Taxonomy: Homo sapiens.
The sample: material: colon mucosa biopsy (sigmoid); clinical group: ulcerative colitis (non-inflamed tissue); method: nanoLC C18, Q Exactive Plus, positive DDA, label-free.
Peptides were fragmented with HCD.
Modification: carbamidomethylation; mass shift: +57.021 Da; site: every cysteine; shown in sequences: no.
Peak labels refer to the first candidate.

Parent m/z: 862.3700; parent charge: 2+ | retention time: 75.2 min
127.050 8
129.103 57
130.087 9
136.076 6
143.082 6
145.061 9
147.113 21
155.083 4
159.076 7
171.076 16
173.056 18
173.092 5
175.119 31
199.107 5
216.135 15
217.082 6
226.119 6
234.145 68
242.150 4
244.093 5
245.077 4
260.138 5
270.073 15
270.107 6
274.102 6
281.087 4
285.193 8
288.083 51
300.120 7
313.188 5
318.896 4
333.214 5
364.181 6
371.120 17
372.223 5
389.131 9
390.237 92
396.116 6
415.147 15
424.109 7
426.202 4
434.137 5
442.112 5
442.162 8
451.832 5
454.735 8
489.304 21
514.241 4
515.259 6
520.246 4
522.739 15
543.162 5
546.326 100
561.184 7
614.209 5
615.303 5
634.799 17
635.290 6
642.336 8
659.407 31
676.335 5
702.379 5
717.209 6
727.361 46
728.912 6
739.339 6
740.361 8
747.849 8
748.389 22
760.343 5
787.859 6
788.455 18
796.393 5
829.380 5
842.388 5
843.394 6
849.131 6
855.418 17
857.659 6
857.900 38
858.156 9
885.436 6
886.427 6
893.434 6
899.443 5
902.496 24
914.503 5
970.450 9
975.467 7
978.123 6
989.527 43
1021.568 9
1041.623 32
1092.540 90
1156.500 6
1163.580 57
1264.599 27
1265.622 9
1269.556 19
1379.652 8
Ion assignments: 147.11 is y1+ | 234.15 is y2+ | 333.21 is y3+ | 390.24 is y4+ | 489.30 is y5+ | 546.33 is y6+ | 659.41 is y7+ | 788.46 is y8+ | 902.50 is y9+ | 989.53 is y10+ | 288.08 is b3+ | 129.10 is y1-H2O+ | 130.09 is y1-NH3+ | 216.14 is y2-H2O+ | 372.22 is y4-H2O+ | 270.07 is b3-H2O+ | 717.21 is b7-H2O+ | 274.10 is int(GDT) | 313.19 is int(GVGV) | 389.13 is int(N(+0.98)GDT)
Best hit: DN(+0.98)GDTACSNEIGVGVSK (confidence 80%); DN(+0.98)GTDACSNEIGVGVSK (confidence 10%)
These differ by one swap of neighbours.